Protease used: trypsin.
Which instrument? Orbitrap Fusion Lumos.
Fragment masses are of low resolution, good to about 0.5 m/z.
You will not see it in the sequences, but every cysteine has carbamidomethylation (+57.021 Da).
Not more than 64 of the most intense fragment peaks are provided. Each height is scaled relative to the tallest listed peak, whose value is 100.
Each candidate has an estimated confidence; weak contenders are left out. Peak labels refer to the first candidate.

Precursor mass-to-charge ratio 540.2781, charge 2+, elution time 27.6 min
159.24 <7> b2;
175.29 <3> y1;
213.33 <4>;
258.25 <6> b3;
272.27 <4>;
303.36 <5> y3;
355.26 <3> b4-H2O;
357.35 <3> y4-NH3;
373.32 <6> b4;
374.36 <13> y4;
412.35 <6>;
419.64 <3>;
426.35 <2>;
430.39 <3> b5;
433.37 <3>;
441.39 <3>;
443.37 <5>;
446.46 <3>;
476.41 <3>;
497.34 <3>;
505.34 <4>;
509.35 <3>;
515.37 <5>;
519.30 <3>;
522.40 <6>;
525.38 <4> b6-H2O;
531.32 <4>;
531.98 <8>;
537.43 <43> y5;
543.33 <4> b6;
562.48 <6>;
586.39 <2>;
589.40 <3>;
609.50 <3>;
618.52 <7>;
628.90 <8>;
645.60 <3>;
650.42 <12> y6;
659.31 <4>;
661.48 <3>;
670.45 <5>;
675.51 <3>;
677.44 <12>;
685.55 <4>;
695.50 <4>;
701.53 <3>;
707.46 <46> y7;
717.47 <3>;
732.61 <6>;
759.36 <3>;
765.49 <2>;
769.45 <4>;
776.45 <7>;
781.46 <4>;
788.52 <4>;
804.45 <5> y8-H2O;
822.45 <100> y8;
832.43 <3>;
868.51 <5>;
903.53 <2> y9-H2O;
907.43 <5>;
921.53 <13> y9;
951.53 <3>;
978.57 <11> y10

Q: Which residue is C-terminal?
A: Arginine [R].

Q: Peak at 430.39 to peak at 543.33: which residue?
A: Gap 112.94: leucine or isoleucine (L/I), residue mass 113.08.

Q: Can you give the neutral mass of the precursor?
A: (m/z − 1.00728) × 2 = 1078.542 Da.

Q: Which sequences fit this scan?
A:
1. TGVDGLYAAGR	99%